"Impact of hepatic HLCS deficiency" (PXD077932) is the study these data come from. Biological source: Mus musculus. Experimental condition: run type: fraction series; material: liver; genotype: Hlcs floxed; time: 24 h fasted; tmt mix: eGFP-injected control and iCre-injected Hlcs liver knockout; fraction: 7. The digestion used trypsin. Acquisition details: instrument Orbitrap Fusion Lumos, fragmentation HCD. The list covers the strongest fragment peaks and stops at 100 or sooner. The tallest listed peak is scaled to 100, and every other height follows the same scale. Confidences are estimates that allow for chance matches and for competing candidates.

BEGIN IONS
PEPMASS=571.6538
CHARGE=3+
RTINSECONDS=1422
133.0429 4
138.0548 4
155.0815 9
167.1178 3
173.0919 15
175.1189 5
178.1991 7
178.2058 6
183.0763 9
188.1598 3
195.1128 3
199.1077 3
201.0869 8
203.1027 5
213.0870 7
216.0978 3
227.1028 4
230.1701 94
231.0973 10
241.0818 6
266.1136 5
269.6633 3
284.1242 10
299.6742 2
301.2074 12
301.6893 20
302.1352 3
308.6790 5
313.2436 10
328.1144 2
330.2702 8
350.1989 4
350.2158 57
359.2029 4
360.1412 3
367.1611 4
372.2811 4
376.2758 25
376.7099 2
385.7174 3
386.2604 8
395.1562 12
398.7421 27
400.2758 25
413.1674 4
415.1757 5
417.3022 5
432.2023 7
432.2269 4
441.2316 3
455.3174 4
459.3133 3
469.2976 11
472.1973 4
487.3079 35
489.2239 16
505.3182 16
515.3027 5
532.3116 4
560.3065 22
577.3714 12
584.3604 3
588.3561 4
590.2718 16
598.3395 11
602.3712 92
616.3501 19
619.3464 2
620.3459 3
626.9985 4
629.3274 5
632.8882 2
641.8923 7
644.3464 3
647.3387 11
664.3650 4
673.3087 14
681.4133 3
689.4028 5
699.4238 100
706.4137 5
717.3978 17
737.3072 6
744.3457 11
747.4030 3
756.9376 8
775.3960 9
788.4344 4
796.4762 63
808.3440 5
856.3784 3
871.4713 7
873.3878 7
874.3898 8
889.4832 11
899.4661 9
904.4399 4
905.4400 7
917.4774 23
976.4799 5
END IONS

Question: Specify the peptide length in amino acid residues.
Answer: It contains 11 residues.

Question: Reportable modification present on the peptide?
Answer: Yes. Present: a TMT 6/10/11-plex tag on K6 and a TMT 6/10/11-plex tag on K11.

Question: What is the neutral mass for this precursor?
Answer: Neutral mass = 3 × (m/z − 1.00728) = 1711.940 Da.

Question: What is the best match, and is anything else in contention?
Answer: EATEEK[TMT6plex]PPPEK[TMT6plex]
Certainty: very strong
Could also be: n/a

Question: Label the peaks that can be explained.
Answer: int(PP-CO) 167.1178 | a2 173.0919 | b2-H2O 183.0763 | int(PP) 195.1128 | int(PE-CO) 199.1077 | b2 201.0869 | int(TE-CO) 203.1027 | int(TE-H2O) 213.0870 | int(PE) 227.1028 | tag ion 230.1701 | int(TE) 231.0973 | b3-H2O 284.1242 | y3 2+ 301.6893 | b3 302.1352 | y4 2+ 350.2158 | int(TEE) 360.1412 | y1 376.2758 | y5 2+ 398.7421 | b4-H2O 413.1674 | int(K[TMT6plex]P) 455.3174 | y2-H2O 487.3079 | y2 505.3182 | y6 2+ 577.3714 | y3-H2O 584.3604 | int(EEK[TMT6plex]-H2O) 598.3395 | y3 602.3712 | int(EEK[TMT6plex]) 616.3501 | y7-H2O 2+ 632.8882 | y7 2+ 641.8923 | y4-H2O 681.4133 | y4 699.4238 | y8 2+ 706.4137 | int(TEEK[TMT6plex]) 717.3978 | y9 2+ 756.9376 | y5 796.4762 | a6 889.4832 | b6-H2O 899.4661 | b6 917.4774

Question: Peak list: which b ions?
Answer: b2, b3 and b6.